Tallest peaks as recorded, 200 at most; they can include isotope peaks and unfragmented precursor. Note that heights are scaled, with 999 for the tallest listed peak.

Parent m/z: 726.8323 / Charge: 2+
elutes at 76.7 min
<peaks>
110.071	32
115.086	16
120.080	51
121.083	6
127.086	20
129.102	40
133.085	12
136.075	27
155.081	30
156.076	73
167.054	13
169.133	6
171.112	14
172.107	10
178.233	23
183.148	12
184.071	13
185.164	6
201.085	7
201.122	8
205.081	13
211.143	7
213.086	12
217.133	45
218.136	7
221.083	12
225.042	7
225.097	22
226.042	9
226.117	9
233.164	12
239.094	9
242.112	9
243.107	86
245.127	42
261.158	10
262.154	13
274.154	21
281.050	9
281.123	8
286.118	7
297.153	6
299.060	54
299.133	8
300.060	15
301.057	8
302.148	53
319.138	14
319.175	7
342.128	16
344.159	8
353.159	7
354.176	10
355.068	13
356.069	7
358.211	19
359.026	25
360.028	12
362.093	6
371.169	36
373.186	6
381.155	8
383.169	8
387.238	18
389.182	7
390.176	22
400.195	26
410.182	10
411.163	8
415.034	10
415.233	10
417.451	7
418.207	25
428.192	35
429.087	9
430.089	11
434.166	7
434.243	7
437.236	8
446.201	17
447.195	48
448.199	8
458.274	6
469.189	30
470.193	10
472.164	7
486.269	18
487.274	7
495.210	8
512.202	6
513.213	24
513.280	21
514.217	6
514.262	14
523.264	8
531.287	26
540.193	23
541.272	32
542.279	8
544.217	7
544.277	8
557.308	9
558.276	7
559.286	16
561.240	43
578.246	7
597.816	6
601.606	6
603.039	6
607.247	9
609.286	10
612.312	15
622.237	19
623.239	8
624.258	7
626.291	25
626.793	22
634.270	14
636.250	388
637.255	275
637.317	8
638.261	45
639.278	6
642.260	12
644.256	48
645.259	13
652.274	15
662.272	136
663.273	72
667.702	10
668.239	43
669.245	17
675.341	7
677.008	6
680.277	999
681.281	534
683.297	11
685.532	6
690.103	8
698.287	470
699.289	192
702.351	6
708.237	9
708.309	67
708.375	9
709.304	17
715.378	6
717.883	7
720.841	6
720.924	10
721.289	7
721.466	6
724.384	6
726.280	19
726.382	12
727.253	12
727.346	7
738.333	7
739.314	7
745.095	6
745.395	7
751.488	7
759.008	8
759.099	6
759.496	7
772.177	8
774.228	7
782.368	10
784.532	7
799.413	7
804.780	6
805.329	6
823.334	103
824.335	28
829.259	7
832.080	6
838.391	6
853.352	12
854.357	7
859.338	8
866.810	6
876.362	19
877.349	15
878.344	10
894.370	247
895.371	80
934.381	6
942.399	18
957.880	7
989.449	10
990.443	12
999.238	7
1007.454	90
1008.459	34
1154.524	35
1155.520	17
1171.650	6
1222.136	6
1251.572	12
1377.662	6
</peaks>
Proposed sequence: GSGPFLADFNGFSH, probability 99%
Modified residues: none
Calculated mass: 1451.6470 Da
Error: +2.1 ppm
Matched intensity: 24%
From protein: Agrin (AGRN, O00468)
Location: 1632-1645
Organism: Homo sapiens
Neutral mass: 1451.650 Da
What each peak is: 110.071 immonium H, 120.080 immonium F, 121.083 immonium F isotope, 156.076 y1, 184.071 b3-H2O, 225.097 y2-H2O, 242.112 int SGP, 243.107 y2, 281.123 b4-H2O, 299.133 b4, 302.148 int GPF, 319.138 int FNG, 358.211 int PFL, 389.182 int SGPF, 390.176 y3, 415.233 int GPFL, 418.207 a5, 428.192 b5-H2O, 434.166 int DFNG, 446.201 b5, 447.195 y4, 448.199 y4 isotope, 531.287 a6, 541.272 b6-H2O, 542.279 b6-H2O isotope, 544.217 y5-NH3, 544.277 int PFLAD, 559.286 b6, 561.240 y5, 612.312 b7-H2O, 626.291 y11²⁺, 626.793 y11²⁺ isotope, 708.309 y6, 805.329 y7-H2O, 823.334 y7, 824.335 y7 isotope, 876.362 y8-H2O, 877.349 y8-NH3, 878.344 y8-NH3 isotope, 894.370 y8, 895.371 y8 isotope, 1007.454 y9, 1008.459 y9 isotope, 1154.524 y10, 1155.520 y10 isotope, 1251.572 y11

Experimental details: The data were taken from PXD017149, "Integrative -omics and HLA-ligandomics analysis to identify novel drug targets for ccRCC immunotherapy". Sample species: Homo sapiens. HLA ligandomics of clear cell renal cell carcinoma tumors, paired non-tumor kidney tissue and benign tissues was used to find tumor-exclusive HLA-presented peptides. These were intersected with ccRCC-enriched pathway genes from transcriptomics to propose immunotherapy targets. Recorded for this sample: material: tumor tissue; clinical group: clear cell renal cell carcinoma; extract: HLA class II peptides (Tü39 and L243 immunoprecipitation). No enzymatic digestion preceded the measurement of these peptides. Run on LTQ Orbitrap, fragmented with HCD.